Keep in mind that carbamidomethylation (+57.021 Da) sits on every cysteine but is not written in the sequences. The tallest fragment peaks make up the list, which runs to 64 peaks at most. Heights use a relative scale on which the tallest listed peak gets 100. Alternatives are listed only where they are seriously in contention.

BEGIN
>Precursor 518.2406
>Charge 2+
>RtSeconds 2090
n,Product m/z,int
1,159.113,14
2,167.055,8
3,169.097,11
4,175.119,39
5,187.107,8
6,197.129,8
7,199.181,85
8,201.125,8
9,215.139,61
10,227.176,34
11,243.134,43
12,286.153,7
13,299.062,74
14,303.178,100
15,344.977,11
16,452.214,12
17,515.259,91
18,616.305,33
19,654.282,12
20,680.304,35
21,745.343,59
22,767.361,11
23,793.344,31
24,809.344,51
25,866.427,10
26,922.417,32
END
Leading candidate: IEYDPDQR, probability 95%
Modifications: none
Molecular formula: C44H66N12O17
Calculated mass: 1034.4669 Da
Matched intensity: 42%
Cleavages seen: 4 of 7
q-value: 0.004
Protein match: Heat shock protein Hsp90 (THAPSDRAFT_22766, B8C311)
Observed mass: 1034.467 Da
Annotation: 175.119 y1, 303.178 y2, 515.259 y4, 793.344 y6, 243.134 b2, 286.153 y2-NH3, 215.139 a2

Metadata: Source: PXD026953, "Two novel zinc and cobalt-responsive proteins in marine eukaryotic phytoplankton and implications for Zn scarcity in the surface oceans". Sample details: organism: Thalassiosira pseudonana; strain: CCMP1335; material: whole cells; treatment: cobalt added (no zinc); time: log phase; medium: EDTA-buffered trace metal seawater medium. For digestion, trypsin was used. Recorded on Q Exactive.